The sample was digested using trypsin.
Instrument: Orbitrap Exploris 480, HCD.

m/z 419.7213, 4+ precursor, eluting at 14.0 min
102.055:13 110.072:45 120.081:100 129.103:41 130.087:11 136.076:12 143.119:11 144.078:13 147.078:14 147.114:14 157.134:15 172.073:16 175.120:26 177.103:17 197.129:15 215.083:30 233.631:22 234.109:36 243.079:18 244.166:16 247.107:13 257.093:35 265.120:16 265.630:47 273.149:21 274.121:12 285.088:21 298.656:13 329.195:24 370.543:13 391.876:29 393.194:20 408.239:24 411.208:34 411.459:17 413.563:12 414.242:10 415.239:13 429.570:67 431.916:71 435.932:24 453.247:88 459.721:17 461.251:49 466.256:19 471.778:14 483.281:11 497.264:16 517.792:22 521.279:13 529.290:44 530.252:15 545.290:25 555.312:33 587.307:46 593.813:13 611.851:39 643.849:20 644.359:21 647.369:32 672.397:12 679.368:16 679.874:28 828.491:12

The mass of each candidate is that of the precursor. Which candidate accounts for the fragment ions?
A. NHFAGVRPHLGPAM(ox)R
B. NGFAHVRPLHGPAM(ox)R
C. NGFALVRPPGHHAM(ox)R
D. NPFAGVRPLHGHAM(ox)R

Select C (NGFALVRPPGHHAM(ox)R).

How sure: 0.99
Fragment annotation: y1 175.120; y3 393.194; y4 530.252; y4²⁺ 265.630; y8²⁺ 459.721; y10²⁺ 587.307; y10³⁺ 391.876; y11²⁺ 643.849; y11³⁺ 429.570; y12²⁺ 679.368; y12³⁺ 453.247; y14³⁺ 521.279; b2 172.073; y3-CH4SO 329.195; y4-CH4SO 466.256; y4-CH4SO²⁺ 233.631; y10-CH4SO²⁺ 555.312; y11-CH4SO²⁺ 611.851; y12-CH4SO²⁺ 647.369; a2 144.078; int(RPPG) 408.239; Imm-H 110.072; Imm-F 120.081